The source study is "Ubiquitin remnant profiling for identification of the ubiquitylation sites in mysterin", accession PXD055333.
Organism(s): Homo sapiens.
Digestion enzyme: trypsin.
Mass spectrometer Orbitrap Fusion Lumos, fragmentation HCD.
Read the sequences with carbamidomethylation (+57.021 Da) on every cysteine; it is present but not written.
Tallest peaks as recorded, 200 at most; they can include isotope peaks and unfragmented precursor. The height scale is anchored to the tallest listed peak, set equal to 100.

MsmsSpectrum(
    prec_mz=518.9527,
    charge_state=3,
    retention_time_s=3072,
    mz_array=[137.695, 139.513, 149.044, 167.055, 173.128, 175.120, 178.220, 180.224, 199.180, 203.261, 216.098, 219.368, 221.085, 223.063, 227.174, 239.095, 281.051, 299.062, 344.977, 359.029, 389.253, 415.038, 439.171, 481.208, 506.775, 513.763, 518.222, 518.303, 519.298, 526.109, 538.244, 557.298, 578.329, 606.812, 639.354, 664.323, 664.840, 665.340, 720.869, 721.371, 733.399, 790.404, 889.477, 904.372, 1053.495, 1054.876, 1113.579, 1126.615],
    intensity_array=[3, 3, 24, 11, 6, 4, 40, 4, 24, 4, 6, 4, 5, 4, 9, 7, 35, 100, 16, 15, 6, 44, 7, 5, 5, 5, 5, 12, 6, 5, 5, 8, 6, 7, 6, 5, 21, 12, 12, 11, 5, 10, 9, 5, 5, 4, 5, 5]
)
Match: LLSQTMK[+114.0429]DHLVR (0.90)
Mods: a diglycine remnant of ubiquitin on K7; Chemical formula: C66H115N21O20S; Calculated mass: 1553.8348 Da; Mass error: +0.9 ppm; Explained intensity: 16%; From protein: Lipopolysaccharide-responsive and beige-like anchor protein (LRBA, P50851); Taxon: Homo sapiens; Measured neutral mass: 1553.836 Da; Residues the ladder does not order: S3-Q4, M6-K7, D8-V11
What each peak is: y1 = 175.120 | y5 = 639.354 | y7(2+) = 506.775 | y8 = 1113.579 | y8(2+) = 557.298 | y10(2+) = 664.840 | b2 = 227.174 | a2 = 199.180 | y10(2+) isotope = 665.340